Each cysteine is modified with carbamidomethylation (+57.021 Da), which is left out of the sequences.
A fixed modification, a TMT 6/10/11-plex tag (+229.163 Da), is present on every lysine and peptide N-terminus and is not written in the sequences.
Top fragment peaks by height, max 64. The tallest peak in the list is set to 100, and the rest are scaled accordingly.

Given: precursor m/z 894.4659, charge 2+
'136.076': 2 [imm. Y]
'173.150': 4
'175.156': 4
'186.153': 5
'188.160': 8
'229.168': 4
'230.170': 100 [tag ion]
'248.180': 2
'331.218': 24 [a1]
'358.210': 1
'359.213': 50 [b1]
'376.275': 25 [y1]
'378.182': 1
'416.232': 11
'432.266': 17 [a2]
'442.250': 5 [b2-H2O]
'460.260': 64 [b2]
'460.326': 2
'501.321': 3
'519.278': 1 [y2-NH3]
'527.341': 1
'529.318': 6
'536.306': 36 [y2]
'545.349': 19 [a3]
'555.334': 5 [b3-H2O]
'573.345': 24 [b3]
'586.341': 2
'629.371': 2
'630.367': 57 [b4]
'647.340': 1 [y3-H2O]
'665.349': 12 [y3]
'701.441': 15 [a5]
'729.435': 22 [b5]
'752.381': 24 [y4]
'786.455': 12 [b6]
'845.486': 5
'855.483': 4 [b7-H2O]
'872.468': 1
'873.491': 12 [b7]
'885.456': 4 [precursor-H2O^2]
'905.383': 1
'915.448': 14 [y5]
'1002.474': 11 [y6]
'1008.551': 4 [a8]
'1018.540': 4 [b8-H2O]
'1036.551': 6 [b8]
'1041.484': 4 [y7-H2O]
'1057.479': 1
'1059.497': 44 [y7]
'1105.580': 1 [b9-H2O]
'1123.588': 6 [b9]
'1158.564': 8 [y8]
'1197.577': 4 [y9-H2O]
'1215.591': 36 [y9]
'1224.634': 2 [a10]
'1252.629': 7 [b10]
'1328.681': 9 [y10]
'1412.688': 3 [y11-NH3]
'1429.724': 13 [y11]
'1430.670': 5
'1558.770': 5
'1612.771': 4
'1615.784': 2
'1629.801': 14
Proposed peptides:
1) ETIGVGSYSECK 0.99
PTMs: only the fixed ones | Precursor error: -0.3 ppm | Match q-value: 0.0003 | Source protein: Ribosomal protein S6 kinase alpha-1 (RPS6KA1, Q15418) | Location: 422-433 | Organism: Homo sapiens

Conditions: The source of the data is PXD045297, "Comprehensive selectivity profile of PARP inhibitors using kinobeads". Organism of origin: Homo sapiens. Sample conditions: material: lysate mix of HEK293, K-562, HepG2 cells and placenta; method: kinobeads pull-down, TMT labelled. Protease for the digest: trypsin.